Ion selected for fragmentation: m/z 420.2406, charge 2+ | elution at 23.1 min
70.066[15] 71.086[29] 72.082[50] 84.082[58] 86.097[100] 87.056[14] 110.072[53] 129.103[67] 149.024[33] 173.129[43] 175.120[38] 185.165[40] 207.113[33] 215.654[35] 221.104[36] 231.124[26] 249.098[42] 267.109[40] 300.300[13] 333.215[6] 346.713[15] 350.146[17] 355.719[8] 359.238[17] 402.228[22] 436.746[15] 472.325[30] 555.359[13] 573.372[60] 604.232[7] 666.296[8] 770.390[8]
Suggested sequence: EHTLLAR 99%
Calculated mass: 838.4661 Da; Explained intensity: 44%; Backbone bonds with an ion: 5 of 6; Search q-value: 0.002; Protein: Translation elongation factor EF-1, subunit alpha, putative (PF3D7_1123400, Q8IIC9); Residues: 247-253; Residues the ladder does not order: L5-A6
Ions assigned: 86.097 -> imm(L/I), 110.072 -> imm(H), 175.120 -> y1, 249.098 -> b2-18, 267.109 -> b2, 346.713 -> y6-18(2+), 350.146 -> b3-18, 355.719 -> y6(2+), 359.238 -> y3, 472.325 -> y4, 555.359 -> y5-18, 573.372 -> y5

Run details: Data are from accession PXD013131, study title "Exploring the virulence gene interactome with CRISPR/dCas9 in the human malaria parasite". Sample source (organism): Plasmodium falciparum 3D7. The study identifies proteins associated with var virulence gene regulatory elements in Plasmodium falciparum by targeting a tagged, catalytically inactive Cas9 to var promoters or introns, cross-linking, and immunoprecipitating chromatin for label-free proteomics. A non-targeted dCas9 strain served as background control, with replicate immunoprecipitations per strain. The sample: strain: 3D7. The proteins underwent trypsin digestion. Acquisition: HCD on Q Exactive HF-X.